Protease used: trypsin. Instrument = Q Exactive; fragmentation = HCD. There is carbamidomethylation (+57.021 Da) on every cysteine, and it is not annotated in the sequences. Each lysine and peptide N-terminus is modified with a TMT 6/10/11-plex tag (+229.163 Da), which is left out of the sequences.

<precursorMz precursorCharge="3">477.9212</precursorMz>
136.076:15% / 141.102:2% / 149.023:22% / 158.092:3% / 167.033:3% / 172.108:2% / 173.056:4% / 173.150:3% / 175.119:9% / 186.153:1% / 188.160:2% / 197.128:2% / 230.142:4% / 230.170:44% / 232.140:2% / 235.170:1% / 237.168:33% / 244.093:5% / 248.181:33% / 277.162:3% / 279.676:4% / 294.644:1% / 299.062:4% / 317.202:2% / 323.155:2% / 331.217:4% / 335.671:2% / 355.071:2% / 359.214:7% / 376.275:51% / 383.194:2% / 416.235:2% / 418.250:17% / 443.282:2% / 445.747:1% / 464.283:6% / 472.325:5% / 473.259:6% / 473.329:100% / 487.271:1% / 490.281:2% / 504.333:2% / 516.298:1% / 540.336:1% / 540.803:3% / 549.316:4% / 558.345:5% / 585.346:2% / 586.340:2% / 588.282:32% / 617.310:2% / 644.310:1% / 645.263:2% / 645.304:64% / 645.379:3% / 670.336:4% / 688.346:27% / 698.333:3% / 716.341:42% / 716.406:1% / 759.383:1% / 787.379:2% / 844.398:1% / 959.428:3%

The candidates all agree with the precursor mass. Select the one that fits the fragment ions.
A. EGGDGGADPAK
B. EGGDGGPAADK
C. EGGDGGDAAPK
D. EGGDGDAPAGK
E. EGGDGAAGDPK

Best fit: E

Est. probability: 99%
Fragment matches: y2 = 473.329; b5 = 645.304; y1 = 376.275; tag ion = 230.170; b6 = 716.341; y2++ = 237.168; b4 = 588.282; a6 = 688.346; b1 = 359.214; b3 = 473.259; int. DGA = 244.093; a1 = 331.217; int. GD = 173.056; y4 = 645.379; b6-H2O = 698.333; b9 = 959.428; b2 = 416.235; b7 = 787.379; a5 = 617.310; b8 = 844.398; a7 = 759.383